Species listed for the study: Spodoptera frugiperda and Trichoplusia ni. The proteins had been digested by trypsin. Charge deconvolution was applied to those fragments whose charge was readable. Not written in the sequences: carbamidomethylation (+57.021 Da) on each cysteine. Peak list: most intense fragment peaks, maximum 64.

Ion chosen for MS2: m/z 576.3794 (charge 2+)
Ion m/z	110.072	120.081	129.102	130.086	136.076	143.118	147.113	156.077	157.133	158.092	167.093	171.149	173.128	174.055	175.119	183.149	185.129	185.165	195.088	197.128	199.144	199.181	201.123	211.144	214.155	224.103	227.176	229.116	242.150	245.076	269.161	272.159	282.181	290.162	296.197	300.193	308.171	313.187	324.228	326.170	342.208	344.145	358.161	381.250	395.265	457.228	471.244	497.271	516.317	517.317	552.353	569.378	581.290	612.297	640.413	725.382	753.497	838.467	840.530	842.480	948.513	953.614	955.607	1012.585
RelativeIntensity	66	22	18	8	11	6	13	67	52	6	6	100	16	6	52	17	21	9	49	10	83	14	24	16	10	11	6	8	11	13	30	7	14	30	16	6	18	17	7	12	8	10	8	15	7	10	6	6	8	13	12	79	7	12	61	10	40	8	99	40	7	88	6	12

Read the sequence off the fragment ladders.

The neutral mass of the precursor (m/z 576.3794, 2+) is 1150.744 Da.

The y ions, taken from the C-terminus, build up from water plus a proton (19.018):
y1 175.119: +156.101 = R
y? 569.378: +394.259 = a gap (residues unknown)
y? 640.413: +71.035 = A
y? 753.497: +113.084 = L/I
y? 840.530: +87.033 = S
y? 953.614: +113.084 = L/I
Remainder from the last y ion to MH+: 198.14 = perhaps V + V

The steps fix [198.14 Da]LSLA[394.259 Da]R, where a mass stands for residues that they leave open. Any L could be I.

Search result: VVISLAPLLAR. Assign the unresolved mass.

VV accounts for the 198.14 gap (calc. 198.137).
PLLA accounts for the 394.259 gap (calc. 394.258).
The peptide's calculated mass is 1150.744 Da.

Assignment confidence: 99%
Peak identities: y1+ at 175.12 | y5+ at 569.38 | y6+ at 640.41 | y7+ at 753.50 | y8+ at 840.53 | y9+ at 953.61 | b2+ at 199.14 | y1-NH3+ at 158.09 | y5-NH3+ at 552.35 | b4-H2O+ at 381.25 | a2+ at 171.15 | internal LA-CO at 157.13 | internal IS-CO at 173.13 | internal PL-CO at 183.15 | internal LA at 185.13 | internal LL-CO at 199.18 | internal IS at 201.12 | internal PL at 211.14 | internal LL at 227.18 | internal SLA at 272.16 | internal LAP at 282.18 | internal VIS at 300.19 | internal PLL at 324.23 | internal LAPL at 395.27